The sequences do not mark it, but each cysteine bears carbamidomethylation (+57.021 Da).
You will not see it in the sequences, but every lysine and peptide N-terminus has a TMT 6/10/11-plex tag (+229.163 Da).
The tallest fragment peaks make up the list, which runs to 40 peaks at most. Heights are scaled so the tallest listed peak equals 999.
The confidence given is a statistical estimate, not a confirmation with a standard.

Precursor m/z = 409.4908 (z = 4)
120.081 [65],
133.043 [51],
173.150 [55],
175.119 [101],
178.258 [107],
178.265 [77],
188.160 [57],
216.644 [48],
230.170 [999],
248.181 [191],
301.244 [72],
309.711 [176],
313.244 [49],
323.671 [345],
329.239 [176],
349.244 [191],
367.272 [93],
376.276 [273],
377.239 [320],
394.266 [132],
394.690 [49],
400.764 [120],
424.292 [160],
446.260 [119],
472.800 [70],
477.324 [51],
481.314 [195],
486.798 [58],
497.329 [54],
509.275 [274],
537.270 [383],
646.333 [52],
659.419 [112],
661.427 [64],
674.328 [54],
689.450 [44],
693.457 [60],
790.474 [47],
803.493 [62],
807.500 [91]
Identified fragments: F immonium = 120.08; C(cam) immonium = 133.04; cleaved tag = 230.17; a1+ = 349.24; y2++ = 367.27; y1+ = 376.28; b1+ = 377.24; b4++ = 394.69; y3++ = 424.29; y4-NH3++ = 472.80; y4++ = 481.31; a2+ = 509.28; b2+ = 537.27; a3+ = 646.33; b3+ = 674.33
Top candidate: FCHNNKK
Conf.: near certain, 99%
Chemical formula: C64[13C]12H122N17[15N]3O17S
Calculated monoisotopic mass: 1633.9331 Da
Precursor error: +0.6 ppm
Explained intensity: 57%
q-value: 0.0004
Order taken from the database: none

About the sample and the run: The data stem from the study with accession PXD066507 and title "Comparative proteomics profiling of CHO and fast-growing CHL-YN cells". Derived from Cricetulus griseus. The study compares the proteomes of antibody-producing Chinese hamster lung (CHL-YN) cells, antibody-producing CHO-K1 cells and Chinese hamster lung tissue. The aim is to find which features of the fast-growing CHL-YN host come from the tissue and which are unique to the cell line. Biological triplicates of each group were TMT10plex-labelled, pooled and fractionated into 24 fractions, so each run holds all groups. The protease here was trypsin. Precursors were fragmented using HCD; instrument: Orbitrap Fusion Lumos.